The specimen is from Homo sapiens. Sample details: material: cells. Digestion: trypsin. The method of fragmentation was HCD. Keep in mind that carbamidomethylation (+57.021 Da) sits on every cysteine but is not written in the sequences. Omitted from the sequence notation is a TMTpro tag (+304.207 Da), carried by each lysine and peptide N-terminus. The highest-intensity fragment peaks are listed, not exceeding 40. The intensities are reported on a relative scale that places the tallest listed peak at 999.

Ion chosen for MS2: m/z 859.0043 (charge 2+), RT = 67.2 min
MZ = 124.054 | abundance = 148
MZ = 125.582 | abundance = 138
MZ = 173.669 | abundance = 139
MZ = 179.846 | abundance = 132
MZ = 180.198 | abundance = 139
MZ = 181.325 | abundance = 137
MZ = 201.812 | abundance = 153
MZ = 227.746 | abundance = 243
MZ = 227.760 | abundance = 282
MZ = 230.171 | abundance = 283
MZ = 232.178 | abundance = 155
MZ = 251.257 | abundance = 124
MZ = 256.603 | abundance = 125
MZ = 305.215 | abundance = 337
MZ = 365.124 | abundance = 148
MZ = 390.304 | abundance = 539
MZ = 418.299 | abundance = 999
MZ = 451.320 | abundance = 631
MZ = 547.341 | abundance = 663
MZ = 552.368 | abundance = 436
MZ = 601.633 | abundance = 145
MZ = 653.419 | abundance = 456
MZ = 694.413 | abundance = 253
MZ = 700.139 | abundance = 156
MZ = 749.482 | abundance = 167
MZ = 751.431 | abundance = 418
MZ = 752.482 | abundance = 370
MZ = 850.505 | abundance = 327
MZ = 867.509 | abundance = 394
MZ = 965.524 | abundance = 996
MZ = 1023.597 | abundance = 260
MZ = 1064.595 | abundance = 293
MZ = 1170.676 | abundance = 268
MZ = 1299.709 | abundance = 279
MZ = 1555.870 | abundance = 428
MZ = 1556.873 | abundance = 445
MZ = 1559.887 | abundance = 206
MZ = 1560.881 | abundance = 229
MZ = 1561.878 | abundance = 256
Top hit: IEFGVDVTTK (0.99)
PTMs: only the fixed ones; Formula: C66[13C]14H131N13[15N]4O23; Calculated mass: 1715.9955 Da; Precursor mass error: -0.8 ppm; Explained intensity: 64%; Backbone bonds with an ion: 9 of 9; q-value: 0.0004; Protein match: Bifunctional phosphoribosylaminoimidazole carboxylase/phosphoribosylaminoimidazole succinocarboxamide synthetase (PAICS, P22234); Position in protein: 192-201; Neutral mass: 1715.994 Da
Annotated peaks: 305.215 is tag ion; 390.304 is a1; 418.299 is b1; 451.320 is y1; 547.341 is b2; 552.368 is y2; 653.419 is y3; 694.413 is b3; 751.431 is b4; 752.482 is y4; 850.505 is b5; 867.509 is y5; 965.524 is b6; 1023.597 is y7; 1064.595 is b7; 1170.676 is y8; 1299.709 is y9